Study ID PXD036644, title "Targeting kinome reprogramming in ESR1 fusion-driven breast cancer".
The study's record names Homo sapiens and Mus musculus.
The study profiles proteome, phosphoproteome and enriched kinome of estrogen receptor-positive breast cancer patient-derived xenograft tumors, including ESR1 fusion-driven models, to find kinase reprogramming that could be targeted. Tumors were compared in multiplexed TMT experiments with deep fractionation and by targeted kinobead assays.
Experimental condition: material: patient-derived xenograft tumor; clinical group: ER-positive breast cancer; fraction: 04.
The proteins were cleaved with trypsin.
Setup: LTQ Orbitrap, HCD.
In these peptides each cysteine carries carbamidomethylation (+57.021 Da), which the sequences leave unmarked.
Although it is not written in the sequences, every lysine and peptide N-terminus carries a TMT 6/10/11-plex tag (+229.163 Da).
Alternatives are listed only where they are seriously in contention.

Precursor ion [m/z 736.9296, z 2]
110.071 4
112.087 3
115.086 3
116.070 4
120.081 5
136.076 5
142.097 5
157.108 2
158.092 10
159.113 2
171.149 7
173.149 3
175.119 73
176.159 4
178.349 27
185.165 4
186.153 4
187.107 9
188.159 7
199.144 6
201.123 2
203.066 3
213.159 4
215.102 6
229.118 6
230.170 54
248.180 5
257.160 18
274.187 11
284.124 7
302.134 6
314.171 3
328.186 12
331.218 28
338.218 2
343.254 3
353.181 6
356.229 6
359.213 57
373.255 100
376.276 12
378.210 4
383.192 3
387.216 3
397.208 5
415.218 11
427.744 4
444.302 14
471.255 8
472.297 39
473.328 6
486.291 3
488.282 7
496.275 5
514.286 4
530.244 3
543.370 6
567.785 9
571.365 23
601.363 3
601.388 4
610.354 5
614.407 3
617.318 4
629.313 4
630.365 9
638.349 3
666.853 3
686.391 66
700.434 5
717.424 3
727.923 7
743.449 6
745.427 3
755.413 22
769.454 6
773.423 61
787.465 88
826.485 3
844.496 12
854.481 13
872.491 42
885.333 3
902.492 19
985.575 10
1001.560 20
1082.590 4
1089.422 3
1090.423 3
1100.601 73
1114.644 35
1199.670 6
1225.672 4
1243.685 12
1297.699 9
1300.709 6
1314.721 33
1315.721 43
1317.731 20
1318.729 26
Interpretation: ELVDSVLDVVR - very strong
Elemental formula: C62[13C]4H114N15[15N]O21
Calculated mass: 1471.8449 Da
Error: -0.2 ppm
Explained intensity: 75%
Bonds covered: 10 of 10
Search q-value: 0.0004
Neutral mass: 1471.845 Da
Specificity: one end was not made by the enzyme
Assigned peaks: imm. R-17 = 112.087 | y_1-18 = 157.108 | y_1-17 = 158.092 | int SV-28 = 159.113 | int VV-28 = 171.149 | y_1 = 175.119 | int LV-28 = 185.165 | int SV = 187.107 | int VV = 199.144 | int LD-28 = 201.123 | int DS = 203.066 | int LV = 213.159 | int VD = 215.102 | int LD = 229.118 | cleaved tag = 230.170 | y_2-17 = 257.160 | y_2 = 274.187 | int VDS-18 = 284.124 | int VDS = 302.134 | int DVV = 314.171 | int LVD = 328.186 | a_1 = 331.218 | y_3-17 = 356.229 | b_1 = 359.213 | y_3 = 373.255 | int LVDS = 415.218 | a_2 = 444.302 | y_4-17 = 471.255 | b_2 = 472.297 | y_4 = 488.282 | a_3 = 543.370 | b_3 = 571.365 | y_5 = 601.363 | b_4 = 686.391 | y_6 = 700.434 | precursor-18(2+) = 727.923 | a_5 = 745.427 | b_5-18 = 755.413 | y_7-18 = 769.454 | b_5 = 773.423 | y_7 = 787.465 | a_6 = 844.496 | b_6-18 = 854.481 | b_6 = 872.491 | y_8 = 902.492 | b_7 = 985.575 | y_9 = 1001.560 | b_8-18 = 1082.590 | b_8 = 1100.601 | y_10 = 1114.644 | b_9 = 1199.670